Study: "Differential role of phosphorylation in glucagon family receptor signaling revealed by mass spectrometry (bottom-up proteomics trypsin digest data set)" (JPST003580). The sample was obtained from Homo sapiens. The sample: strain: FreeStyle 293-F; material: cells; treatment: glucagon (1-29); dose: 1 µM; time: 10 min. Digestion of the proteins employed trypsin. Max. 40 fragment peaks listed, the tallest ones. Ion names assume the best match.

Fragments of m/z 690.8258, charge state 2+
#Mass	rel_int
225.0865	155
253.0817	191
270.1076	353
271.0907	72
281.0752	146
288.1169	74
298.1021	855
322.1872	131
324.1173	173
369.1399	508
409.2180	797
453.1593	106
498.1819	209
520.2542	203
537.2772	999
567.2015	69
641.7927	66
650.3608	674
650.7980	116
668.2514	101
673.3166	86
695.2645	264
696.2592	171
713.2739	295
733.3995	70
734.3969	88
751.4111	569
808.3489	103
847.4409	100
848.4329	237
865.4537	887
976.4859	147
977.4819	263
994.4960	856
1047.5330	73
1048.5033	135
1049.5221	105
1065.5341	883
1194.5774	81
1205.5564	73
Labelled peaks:
- y2, 322.1872
- y3, 409.2180
- y4, 537.2772
- y5, 650.3608
- y6, 751.4111
- y7, 865.4537
- y8, 994.4960
- y9, 1065.5341
- y10, 1194.5774
- y4-NH3, 520.2542
- y6-H2O, 733.3995
- y7-H2O, 847.4409
- y7-NH3, 848.4329
- y8-H2O, 976.4859
- y9-NH3, 1048.5033
- b2-H2O, 298.1021
- b3-H2O, 369.1399
- b4-H2O, 498.1819
- b6-H2O, 713.2739
- a2, 288.1169
Match: [Carbamidomethyl]-EEAENTLQSFR (0.50); else E[Carbamidomethyl]EAENTLQSFR (0.35); else EE[Carbamidomethyl]AENTLQSFR (0.05)
The doubt is over which residue is modified.
Protein match: Vimentin (VIM, P08670)
Precursor neutral mass: 1379.637 Da